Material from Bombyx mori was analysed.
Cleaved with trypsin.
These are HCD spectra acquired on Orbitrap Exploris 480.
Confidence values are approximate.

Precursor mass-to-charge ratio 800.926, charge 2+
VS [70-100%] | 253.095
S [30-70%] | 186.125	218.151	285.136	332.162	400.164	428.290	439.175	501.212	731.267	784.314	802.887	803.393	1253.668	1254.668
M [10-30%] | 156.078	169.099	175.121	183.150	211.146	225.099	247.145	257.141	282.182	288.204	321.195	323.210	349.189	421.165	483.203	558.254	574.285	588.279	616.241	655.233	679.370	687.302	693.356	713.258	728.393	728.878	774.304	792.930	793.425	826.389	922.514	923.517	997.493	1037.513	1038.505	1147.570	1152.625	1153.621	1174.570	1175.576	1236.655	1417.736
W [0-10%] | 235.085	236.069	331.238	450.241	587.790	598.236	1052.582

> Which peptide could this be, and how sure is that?
1. K(cam)YTTELENHPLAK - 90%

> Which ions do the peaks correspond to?
* 218.151 = y2
* 321.195 = a2
* 331.238 = y3
* 332.162 = b2-NH3
* 349.189 = b2
* 428.290 = y4
* 450.241 = b3

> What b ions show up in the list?
b2 and b3.